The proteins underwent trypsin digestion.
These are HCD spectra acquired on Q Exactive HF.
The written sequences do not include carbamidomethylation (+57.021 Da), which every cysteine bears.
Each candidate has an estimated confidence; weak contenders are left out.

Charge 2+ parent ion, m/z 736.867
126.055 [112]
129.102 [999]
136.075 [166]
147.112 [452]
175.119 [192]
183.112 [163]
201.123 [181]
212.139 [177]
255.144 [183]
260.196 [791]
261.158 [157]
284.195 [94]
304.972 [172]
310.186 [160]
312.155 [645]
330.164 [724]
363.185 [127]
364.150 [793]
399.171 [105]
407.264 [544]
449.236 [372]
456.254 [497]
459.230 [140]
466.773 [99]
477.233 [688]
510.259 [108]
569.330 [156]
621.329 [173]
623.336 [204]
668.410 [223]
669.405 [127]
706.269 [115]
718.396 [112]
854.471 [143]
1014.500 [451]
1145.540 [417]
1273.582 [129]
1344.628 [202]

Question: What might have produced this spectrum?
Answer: KAQMCADVLPSPR (99%)

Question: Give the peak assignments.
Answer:
y1 175.119
y4 456.254
y5 569.330
y6 668.410
y8 854.471
y9 1014.500
y10 1145.540
y11 1273.582
y12 1344.628
b4 459.230
y2-NH3 255.144
b2-NH3 183.112
b3-H2O 310.186

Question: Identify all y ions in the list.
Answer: y1, y4, y5, y6, y8, y9, y10, y11 and y12.

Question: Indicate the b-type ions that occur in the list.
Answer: b4.

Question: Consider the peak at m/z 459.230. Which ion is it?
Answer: m/z 459.230 corresponds to b4, i.e. the first 4 residues (KAQM), charge 1+.